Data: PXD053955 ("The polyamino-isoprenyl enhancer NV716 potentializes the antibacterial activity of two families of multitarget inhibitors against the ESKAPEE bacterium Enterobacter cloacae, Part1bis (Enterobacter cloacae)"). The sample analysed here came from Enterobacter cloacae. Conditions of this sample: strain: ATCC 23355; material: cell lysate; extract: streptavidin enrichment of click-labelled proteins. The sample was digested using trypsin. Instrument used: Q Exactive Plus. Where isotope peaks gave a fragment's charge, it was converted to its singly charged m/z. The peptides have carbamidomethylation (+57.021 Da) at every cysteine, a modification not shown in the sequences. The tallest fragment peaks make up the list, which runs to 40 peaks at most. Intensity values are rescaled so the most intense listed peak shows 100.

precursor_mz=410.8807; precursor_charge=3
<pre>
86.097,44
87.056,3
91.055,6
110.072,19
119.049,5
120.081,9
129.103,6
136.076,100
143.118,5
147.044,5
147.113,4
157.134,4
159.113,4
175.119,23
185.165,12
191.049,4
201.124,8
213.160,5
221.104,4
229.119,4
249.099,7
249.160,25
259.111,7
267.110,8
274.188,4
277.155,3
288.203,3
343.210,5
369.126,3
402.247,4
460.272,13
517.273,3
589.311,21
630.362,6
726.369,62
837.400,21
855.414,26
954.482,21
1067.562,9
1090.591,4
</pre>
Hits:
1. YLVEHEWVR: 99%
Modifications: none
Formula: C58H83N15O15
Calculated monoisotopic mass: 1229.6193 Da
Share of listed intensity explained: 82%
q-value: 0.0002
Observed mass: 1229.620 Da
Stretches of unproven order: none
Annotated peaks: {"L/I immonium": 86.097, "H immonium": 110.072, "Y immonium": 136.076, "y1": 175.119, "int LV-CO": 185.165, "int VE-CO": 201.124, "int LV": 213.160, "int VE": 229.119, "int EH-H2O": 249.099, "a2": 249.160, "int EH": 267.110, "y2": 274.188, "b2": 277.155, "y3": 460.272, "y4": 589.311, "y5": 726.369, "y6-H2O": 837.400, "y6": 855.414, "y7": 954.482, "y8": 1067.562}